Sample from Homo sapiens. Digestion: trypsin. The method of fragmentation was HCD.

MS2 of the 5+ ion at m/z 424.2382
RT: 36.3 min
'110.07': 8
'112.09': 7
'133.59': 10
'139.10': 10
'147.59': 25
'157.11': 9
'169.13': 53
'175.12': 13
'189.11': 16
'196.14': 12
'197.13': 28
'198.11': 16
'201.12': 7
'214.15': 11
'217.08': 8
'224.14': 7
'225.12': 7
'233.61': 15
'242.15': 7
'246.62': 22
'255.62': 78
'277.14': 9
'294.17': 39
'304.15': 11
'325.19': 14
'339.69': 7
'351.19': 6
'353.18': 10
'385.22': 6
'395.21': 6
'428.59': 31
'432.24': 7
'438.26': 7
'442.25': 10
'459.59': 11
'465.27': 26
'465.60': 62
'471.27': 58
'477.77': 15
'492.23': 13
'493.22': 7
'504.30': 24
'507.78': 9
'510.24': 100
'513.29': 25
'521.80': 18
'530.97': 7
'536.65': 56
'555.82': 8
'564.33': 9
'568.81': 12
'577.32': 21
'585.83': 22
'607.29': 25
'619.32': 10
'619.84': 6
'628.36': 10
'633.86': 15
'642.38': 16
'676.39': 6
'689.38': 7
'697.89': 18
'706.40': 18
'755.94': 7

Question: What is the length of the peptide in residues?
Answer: 18 residues in total.

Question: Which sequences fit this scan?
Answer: RHTDPVQLQAAGRVRWAR
ID confidence: 99%

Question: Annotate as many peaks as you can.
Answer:
510.24  b4
255.62  b4++
471.27  y12+++
536.65  y14+++
169.13  internal-PV-CO
294.17  b2
428.59  y11+++
197.13  internal-PV
147.59  b2++
607.29  b5
513.29  y9-NH3++
504.30  y13+++
246.62  b4-H2O++
585.83  y10++
577.32  y10-NH3++
697.89  y12-NH3++
521.80  y9++
706.40  y12++
189.11  b3-H2O++
198.11  b3++
642.38  y11++
477.77  y8-NH3++
633.86  y11-NH3++
325.19  internal-PVQ
492.23  b4-H2O
175.12  y1
304.15  b5++
214.15  internal-QL-CO
442.25  y7-NH3++
277.14  b2-NH3
157.11  y1-H2O
110.07  imm(H)
217.08  internal-TD
755.94  y13++
112.09  imm(R-NH3)
242.15  internal-QL
395.21  b3

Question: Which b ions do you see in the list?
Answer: b2, b3, b4 and b5.